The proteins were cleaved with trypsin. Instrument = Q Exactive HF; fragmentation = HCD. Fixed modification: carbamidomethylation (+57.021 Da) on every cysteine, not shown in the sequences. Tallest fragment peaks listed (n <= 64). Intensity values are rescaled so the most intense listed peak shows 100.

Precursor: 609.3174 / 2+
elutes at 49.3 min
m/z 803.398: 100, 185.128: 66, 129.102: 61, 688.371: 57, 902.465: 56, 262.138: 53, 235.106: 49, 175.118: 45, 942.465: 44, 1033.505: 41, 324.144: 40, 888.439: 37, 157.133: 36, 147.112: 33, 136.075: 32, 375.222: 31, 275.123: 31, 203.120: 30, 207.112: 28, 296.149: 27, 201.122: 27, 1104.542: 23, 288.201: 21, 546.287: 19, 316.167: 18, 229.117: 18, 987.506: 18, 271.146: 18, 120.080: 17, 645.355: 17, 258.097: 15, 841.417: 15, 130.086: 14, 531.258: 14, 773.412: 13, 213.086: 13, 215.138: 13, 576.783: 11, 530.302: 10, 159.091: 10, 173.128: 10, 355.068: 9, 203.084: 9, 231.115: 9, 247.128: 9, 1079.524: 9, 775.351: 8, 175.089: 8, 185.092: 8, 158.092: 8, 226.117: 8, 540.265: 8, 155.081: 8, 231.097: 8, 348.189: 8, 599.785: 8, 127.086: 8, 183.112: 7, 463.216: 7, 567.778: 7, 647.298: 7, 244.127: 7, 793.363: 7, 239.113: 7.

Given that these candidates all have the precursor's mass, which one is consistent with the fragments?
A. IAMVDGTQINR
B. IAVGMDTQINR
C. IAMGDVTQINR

Answer: A

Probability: 0.99
Fragment assignments: 157.133 a2; 158.092 y1-NH3; 175.118 y1; 185.128 b2; 316.167 b3; 530.302 y4; 688.371 y6; 803.398 y7; 902.465 y8; 1033.505 y9; 1104.542 y10